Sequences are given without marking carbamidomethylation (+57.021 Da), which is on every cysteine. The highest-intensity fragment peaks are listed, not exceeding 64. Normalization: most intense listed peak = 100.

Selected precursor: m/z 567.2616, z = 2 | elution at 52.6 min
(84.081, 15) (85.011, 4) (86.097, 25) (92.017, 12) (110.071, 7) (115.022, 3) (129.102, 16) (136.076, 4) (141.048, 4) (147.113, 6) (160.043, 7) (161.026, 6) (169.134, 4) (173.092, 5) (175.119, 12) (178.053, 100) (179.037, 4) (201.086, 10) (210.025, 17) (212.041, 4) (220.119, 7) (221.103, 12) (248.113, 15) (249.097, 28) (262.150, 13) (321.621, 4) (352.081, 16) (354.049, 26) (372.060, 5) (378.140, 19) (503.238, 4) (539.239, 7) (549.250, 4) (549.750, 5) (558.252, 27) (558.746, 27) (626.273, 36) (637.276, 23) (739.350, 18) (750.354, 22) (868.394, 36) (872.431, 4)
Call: QHEISGFCR
ID confidence: very strong, 99%
Modifications: only the fixed ones
Formula: C47H72N16O15S
Monoisotopic mass: 1132.5084 Da
Error: +0.2 ppm
Matched intensity: 42%
Protein match: Pyochelin synthase PchD (pchD, Q9HWG3)
Residues: 120-128
Organism: Pseudomonas aeruginosa
Precursor neutral mass: 1132.509 Da
Peak assignments:
  86.097 imm L/I
  110.071 imm H
  175.119 y1
  248.113 b2-H2O
  249.097 b2-NH3
  378.140 b3-NH3
  503.238 y8++
  539.239 y4
  558.252 p-H2O++
  558.746 p-NH3++
  626.273 y5
  739.350 y6
  868.394 y7

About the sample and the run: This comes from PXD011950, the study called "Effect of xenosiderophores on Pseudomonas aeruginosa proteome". Taxonomy: Pseudomonas aeruginosa PAO1. The study asks how Pseudomonas aeruginosa changes its proteome when it senses siderophores made by other microbes (xenosiderophores). PAO1 was grown under iron starvation with or without different xenosiderophores, and cell lysates were analysed by shotgun proteomics in biological triplicates. Experimental condition: strain: PAO1; material: cell lysate; medium: iron-starvation medium. For digestion, trypsin was used. The instrument used was Q Exactive.